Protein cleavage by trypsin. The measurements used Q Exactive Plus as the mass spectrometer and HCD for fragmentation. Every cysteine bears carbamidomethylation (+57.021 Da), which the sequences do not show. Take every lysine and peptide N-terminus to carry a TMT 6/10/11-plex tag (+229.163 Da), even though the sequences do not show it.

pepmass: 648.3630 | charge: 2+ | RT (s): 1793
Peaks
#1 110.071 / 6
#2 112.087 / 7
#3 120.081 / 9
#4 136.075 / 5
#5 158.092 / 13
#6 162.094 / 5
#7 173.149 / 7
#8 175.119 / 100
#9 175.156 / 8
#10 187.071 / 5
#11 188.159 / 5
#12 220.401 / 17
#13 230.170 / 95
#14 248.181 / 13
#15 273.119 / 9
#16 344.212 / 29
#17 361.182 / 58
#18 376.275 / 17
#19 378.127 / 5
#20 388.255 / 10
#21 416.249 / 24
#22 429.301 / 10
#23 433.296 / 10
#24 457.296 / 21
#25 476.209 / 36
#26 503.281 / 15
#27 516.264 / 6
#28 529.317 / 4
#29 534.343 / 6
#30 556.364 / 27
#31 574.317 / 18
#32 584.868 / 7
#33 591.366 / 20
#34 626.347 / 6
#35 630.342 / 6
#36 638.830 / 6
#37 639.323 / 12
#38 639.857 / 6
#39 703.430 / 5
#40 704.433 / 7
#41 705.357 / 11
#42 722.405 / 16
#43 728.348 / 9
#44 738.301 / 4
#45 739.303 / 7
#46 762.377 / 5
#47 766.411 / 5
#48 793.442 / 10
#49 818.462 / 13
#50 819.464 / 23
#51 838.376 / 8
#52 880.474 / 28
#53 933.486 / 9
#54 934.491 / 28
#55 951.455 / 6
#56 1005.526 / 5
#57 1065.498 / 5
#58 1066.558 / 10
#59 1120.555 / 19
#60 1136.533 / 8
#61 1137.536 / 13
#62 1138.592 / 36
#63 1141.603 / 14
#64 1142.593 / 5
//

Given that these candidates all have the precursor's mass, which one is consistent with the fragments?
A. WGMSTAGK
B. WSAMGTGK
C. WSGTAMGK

B; WSAMGTGK.

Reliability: high
Fragment assignments: 230.170 = tag ion; 376.275 = y1; 388.255 = a1; 416.249 = b1; 433.296 = y2; 503.281 = b2; 534.343 = y3; 574.317 = b3; 591.366 = y4; 705.357 = b4; 722.405 = y5; 762.377 = b5; 793.442 = y6; 880.474 = y7